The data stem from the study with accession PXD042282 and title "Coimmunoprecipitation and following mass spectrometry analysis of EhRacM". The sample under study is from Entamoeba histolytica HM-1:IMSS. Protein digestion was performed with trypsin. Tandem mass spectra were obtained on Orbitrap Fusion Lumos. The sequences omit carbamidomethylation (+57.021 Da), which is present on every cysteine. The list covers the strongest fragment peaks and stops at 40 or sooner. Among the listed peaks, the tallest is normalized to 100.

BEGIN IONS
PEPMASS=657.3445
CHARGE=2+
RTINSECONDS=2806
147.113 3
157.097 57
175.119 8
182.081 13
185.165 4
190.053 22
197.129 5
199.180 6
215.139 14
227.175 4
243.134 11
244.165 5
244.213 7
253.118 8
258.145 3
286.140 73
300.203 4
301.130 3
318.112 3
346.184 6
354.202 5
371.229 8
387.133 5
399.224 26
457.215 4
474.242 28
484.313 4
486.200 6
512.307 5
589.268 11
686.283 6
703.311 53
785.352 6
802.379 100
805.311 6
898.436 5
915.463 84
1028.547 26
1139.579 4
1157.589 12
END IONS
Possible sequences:
1) GVEIIVNDQGNR (0.99)
Molecular formula: C54H92N18O20; Mass error: +0.7 ppm; Bond coverage: 9 of 11; Species: Entamoeba histolytica; Residues whose order the peaks leave open: G1-V2, G10-N11
Peak assignments:
175.119,y1
346.184,y3
474.242,y4
589.268,y5
703.311,y6
802.379,y7
915.463,y8
1028.547,y9
1157.589,y10
157.097,b2
286.140,b3
399.224,b4
512.307,b5
457.215,y4-NH3
686.283,y6-NH3
785.352,y7-NH3
898.436,y8-NH3
258.145,a3
371.229,a4
484.313,a5
199.180,internal II-CO
215.139,internal EI-CO
227.175,internal II
243.134,internal EI